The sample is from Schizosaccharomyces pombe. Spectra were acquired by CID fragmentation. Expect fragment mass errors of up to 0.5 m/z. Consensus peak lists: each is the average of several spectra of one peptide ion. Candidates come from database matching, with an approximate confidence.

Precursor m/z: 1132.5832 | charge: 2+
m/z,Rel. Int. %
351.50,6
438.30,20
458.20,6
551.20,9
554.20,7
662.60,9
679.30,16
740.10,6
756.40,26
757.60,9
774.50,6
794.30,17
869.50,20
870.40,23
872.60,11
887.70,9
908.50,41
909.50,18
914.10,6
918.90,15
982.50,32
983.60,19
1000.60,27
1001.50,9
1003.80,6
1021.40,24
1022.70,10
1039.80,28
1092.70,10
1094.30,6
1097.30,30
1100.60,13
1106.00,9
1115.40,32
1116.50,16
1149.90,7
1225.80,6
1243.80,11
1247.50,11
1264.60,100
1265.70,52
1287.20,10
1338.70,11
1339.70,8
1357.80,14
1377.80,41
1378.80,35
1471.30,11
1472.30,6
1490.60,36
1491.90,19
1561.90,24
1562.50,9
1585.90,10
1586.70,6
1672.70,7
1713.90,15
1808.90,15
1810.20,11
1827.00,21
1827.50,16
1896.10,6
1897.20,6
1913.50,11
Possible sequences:
1. SVLQM[Oxidation]QALLDQLNDQLSFGK [99%]
Modified residues: oxidation on M5
Calculated monoisotopic mass: 2263.1518 Da
Intensity explained: 74%
Bonds covered: 14 of 19
Source protein: TPR repeat-containing protein C19B12.01 (SPAC19B12.01, O36033)
Species: Schizosaccharomyces pombe
Matched peaks: y3 351.50, y4 438.30, y5 551.20, y6 679.30, b7-H2O 756.40, b7-H2O iso1 757.60, b7 774.50, y7 794.30, b8-H2O 869.50, b8-NH3 870.40, b8 887.70, y8 908.50, y8 iso1 909.50, y16^2+ 918.90, b9-H2O 982.50, b9 1000.60, b9 iso1 1001.50, y9 1021.40, y18^2+ 1039.80, b10 1115.40, b10 iso1 1116.50, b11-H2O 1225.80, b11 1243.80, y11 1264.60, y11 iso1 1265.70, b12-H2O 1338.70, y12 1377.80, y12 iso1 1378.80, y13 1490.60, y14 1561.90, b14 1585.90, y15-NH3 1672.70, b15 1713.90, b16-H2O 1808.90, b16 1827.00, b17-H2O 1896.10, b17-H2O iso1 1897.20